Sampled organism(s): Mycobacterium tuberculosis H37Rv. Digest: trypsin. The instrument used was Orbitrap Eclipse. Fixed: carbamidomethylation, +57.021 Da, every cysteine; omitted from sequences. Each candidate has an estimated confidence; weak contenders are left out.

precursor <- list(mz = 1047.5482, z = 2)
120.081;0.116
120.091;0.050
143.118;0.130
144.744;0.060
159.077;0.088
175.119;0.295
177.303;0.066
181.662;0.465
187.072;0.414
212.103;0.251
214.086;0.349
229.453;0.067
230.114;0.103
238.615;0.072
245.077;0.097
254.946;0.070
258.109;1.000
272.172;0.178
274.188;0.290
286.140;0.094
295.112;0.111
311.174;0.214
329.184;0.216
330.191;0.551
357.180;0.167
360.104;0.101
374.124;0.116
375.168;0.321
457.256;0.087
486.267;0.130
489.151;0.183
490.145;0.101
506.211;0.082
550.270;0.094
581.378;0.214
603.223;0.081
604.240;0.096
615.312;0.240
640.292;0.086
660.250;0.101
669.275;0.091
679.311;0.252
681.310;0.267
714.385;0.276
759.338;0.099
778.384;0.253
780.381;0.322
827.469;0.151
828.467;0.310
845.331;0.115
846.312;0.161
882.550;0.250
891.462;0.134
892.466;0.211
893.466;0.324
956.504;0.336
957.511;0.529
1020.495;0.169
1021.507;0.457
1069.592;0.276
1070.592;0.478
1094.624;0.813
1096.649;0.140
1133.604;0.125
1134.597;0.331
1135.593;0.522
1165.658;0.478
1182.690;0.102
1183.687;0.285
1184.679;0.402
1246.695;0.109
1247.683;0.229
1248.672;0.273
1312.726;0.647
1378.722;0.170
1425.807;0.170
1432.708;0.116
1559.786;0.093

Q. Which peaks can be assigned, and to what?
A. y1 175.12, y2 272.17, y5 581.38, y8 882.55, y10 1094.62, y11 1165.66, y12 1312.73, y13 1425.81, b2 295.11, b4 506.21, b5 669.28, imm(F) 120.08

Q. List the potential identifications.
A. FM[Oxidation]PNYLFAPDSTLPVIPR (90%)

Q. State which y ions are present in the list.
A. y1, y2, y5, y8, y10, y11, y12 and y13.

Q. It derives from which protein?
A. Probable acyl-CoA dehydrogenase FadE4 (fadE4, P96414), residues 386 to 403.

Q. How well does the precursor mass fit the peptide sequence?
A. Calculated m/z: 1047.5401; error: +7.8 ppm.